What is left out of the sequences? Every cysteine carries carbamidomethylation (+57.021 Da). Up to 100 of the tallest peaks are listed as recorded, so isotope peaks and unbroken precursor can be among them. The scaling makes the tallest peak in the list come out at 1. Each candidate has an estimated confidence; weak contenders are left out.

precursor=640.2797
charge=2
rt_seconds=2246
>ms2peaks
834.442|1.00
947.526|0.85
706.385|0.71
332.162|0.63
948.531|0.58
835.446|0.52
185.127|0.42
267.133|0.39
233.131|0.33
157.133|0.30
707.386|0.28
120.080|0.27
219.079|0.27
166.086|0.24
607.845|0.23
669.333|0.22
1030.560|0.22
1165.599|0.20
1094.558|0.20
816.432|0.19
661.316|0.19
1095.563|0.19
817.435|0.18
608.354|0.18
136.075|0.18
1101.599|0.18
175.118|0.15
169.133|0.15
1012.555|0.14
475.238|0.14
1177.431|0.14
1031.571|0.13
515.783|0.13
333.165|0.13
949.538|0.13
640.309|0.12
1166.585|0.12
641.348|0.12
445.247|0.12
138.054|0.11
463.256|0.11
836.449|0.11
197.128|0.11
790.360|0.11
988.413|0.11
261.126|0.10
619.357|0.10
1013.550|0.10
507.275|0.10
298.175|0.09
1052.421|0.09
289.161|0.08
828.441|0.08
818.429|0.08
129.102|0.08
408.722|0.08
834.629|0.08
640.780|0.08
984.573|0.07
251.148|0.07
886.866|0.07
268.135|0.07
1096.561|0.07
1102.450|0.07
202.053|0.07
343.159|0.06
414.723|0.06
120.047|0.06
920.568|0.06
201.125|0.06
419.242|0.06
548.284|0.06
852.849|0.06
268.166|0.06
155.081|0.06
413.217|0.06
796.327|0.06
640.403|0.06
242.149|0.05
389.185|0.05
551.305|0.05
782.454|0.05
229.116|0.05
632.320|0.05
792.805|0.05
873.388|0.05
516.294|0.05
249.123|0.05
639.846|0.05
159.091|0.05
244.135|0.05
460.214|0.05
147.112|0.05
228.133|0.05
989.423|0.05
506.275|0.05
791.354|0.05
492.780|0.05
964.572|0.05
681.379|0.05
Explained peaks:
- 661.316: y4
- 175.118: y1
- 475.238: y3
- 790.360: y5
- 1052.421: y7
- 289.161: y2
- 343.159: b3
- 159.091: imm(W)
- 228.133: b2
Peptide call: INDM(+15.99)EWWNR (prob. 0.90)
Formula: C56H78N16O17S
Precursor error: -0.2 ppm
Backbone bonds with an ion: 7 of 8
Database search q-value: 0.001
From protein: Nuclear migration protein nudC (nud-1, G5EE74)
Protein positions: 237-245
Taxon: Caenorhabditis elegans
Order taken from the database: I1-N2

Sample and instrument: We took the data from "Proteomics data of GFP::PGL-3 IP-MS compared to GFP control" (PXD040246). The biological material was derived from Caenorhabditis elegans. Sample conditions: material: embryos; treatment: heat stress (26 °C); extract: GFP-Trap immunoprecipitation. Digestion enzyme: trypsin. Spectra from Orbitrap Exploris 480, fragmentation method HCD.